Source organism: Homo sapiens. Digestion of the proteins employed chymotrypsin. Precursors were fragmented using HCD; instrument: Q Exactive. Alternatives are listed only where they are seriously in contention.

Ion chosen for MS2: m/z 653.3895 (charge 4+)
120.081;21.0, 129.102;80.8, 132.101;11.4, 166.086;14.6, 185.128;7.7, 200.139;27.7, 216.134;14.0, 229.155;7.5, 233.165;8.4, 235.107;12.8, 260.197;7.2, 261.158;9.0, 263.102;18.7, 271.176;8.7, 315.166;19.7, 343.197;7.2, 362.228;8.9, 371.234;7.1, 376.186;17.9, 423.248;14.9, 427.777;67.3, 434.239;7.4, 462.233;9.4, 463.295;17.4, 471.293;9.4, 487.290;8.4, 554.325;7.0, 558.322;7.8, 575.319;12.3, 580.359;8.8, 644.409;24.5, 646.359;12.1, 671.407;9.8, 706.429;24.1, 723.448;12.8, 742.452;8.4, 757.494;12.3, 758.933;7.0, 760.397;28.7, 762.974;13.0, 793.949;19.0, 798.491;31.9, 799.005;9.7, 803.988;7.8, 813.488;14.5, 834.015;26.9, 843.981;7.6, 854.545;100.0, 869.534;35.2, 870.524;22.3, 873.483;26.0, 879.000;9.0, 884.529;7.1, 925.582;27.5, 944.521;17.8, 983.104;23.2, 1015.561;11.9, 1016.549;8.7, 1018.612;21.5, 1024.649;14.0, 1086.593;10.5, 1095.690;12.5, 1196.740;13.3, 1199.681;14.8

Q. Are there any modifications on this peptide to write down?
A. Modifications to report: none.

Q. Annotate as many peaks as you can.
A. 854.545: y7, 427.777: y7++, 869.534: y17++, 798.491: y15++, 760.397: b8, 200.139: b2, 925.582: y8, 834.015: y16++, 873.483: b9, 644.409: y5, 706.429: y13++, 983.104: y20++, 1018.612: y21++, 120.081: imm. F, 315.166: b3, 793.949: b17++, 263.102: int. DF, 376.186: int. DFL, 944.521: b10, 463.295: y8++, 1199.681: b13, 216.134: int. SK, 1024.649: y9, 1196.740: y11, 762.974: y14++, 723.448: int. PIERVK, 235.107: int. DF-CO, 1095.690: y10, 575.319: b5, 757.494: y6, 646.359: b6, 1015.561: b11, 132.101: y1, 1086.593: b12, 462.233: b4, 471.293: y13+++, 261.158: int. FL, 879.000: b19++, 233.165: int. FL-CO, 185.128: int. LA, 434.239: a4, 260.197: y2, 343.197: int. AAIS

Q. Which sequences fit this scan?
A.
  AKDFLAGGIAAAISKTAVAPIERVKL	0.99